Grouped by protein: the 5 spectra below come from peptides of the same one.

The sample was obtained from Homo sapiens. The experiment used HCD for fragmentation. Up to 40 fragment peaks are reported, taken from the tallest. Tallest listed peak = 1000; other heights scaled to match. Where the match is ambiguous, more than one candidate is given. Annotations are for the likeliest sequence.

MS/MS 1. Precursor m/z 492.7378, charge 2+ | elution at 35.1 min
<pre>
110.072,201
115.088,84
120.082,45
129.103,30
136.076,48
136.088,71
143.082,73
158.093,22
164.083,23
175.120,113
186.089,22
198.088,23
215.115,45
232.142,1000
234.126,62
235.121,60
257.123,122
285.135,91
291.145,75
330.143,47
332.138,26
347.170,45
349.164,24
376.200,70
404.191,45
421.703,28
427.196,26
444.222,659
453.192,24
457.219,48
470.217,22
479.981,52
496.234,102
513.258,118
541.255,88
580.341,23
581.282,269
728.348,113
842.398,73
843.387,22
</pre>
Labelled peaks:
175.12 y1 +R
232.14 y2 +G
347.17 y3 +D
444.22 y4 +P
581.28 y5 +H
291.15 y5²⁺
728.35 y6 +F
842.40 y7 +N
421.70 y7²⁺
457.22 y8²⁺ +A
143.08 b2 +AA
257.12 b3 +N
404.19 b4 +F
541.26 b5 +H
158.09 y1-NH3
215.12 y2-NH3
330.14 y3-NH3
427.20 y4-NH3
115.09 a2
376.20 a4
513.26 a5
186.09 AN internal
235.12 HP internal
285.14 FH internal
470.22 ANFH internal
496.23 NFHP internal
110.07 imm. H
120.08 imm. F
Top hit: AANFHPDGR
Conf.: 0.99

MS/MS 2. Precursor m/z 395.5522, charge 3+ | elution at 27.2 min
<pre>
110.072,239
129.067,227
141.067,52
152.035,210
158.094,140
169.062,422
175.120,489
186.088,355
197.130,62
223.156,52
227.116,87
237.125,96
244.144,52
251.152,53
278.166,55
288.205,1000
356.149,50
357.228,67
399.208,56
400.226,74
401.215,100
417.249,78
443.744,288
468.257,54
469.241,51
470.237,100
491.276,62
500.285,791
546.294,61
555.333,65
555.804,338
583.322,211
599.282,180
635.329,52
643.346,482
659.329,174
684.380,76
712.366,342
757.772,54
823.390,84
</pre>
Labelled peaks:
175.12 y1 +R
288.21 y2 +L
417.25 y3 +E
546.29 y4 +E
643.35 y5 +P
400.23 y6²⁺ +R
443.74 y7²⁺ +S
500.29 y8²⁺ +L
186.09 b2 +GQ
491.28 y8-H2O²⁺
555.80 y9-NH3²⁺
169.06 b2-NH3
158.09 a2
244.14 SR internal
356.15 PEE internal
357.23 LSR internal
470.24 SRPE internal
Top hit: GQLSRPEELR
Conf.: 0.99

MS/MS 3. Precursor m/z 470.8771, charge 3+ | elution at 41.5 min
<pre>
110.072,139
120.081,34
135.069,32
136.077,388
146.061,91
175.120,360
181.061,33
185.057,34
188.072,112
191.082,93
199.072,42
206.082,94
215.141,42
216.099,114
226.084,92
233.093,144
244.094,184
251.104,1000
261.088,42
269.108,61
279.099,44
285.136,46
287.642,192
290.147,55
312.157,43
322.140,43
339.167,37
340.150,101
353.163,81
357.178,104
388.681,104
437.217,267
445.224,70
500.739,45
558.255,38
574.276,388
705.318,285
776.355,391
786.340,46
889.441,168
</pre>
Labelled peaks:
175.12 y1 +R
290.15 y2 +D
437.22 y3 +F
574.28 y4 +H
287.64 y4²⁺
705.32 y5 +M
353.16 y5²⁺
776.36 y6 +A
388.68 y6²⁺
889.44 y7 +L
445.22 y7²⁺
279.10 b2 +DY
500.74 y8-H2O²⁺
558.26 y9-NH3²⁺
261.09 b2-H2O
251.10 a2
216.10 NE-CO internal
226.08 NE-H2O internal
244.09 NE internal
269.11 MH internal
285.14 HF internal
339.17 NEL-H2O internal
357.18 NEL internal
110.07 imm. H
120.08 imm. F
136.08 imm. Y
Top hit: DYNELAMHFDR
Conf.: 0.99

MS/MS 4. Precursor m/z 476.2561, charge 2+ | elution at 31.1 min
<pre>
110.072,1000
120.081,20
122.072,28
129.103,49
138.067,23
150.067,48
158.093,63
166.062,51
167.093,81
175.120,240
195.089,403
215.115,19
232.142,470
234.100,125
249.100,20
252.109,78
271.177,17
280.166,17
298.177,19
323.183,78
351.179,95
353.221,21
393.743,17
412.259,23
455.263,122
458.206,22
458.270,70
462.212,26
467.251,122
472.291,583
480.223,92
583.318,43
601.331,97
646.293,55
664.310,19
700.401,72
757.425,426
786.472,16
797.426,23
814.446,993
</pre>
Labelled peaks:
175.12 y1 +R
472.29 y4 +PSL
601.33 y5 +E
700.40 y6 +V
757.43 y7 +G
814.45 y8 +G
195.09 b2 +HG
252.11 b3 +G
351.18 b4 +V
480.22 b5 +E
664.31 b7 +PS
158.09 y1-NH3
271.18 y2-NH3
455.26 y4-NH3
583.32 y5-H2O
797.43 y8-NH3
234.10 b3-H2O
462.21 b5-H2O
646.29 b7-H2O
167.09 a2
323.18 a4
467.25 precursor-H2O²⁺
280.17 PSL-H2O internal
298.18 PSL internal
110.07 imm. H
Top hit: HGGVEPSLR
Conf.: 0.99

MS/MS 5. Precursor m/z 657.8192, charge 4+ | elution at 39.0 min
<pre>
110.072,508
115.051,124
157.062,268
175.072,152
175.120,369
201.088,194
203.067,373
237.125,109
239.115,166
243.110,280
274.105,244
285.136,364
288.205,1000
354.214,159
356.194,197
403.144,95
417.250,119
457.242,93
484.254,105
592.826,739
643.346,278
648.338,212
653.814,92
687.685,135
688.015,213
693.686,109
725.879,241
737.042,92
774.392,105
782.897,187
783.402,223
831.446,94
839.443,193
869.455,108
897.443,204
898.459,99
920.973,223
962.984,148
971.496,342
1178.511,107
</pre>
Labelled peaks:
175.12 y1 +R
288.21 y2 +L
417.25 y3 +E
643.35 y5 +PE
592.83 y10²⁺
725.88 y12²⁺ +HE
484.25 y12³⁺
782.90 y13²⁺ +N
839.44 y14²⁺ +L
920.97 y15²⁺ +Y
971.50 y16²⁺ +T
693.69 y17³⁺ +H
203.07 b2 +SD
274.11 b3 +A
403.14 b4 +E
1178.51 b10
869.46 y7-NH3
648.34 y11-H2O²⁺
774.39 y13-NH3²⁺
962.98 y16-NH3²⁺
175.07 a2
201.09 AE internal
239.12 HT internal
285.14 FH internal
110.07 imm. H
783.40 y13²⁺ M+1
Top hit: SDAEFHTYLNHEGQLSRPEELR
Conf.: 0.99

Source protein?
TBC1 domain family member 25 (TBC1D25, Q3MII6).

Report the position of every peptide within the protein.
SDAEFHTYLNHEGQLSRPEELR (200-221), GQLSRPEELR (212-221), HGGVEPSLR (226-234), AANFHPDGR (363-371), DYNELAMHFDR (639-649).

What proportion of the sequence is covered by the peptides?
Coverage by residue: 51 of 688 (7%).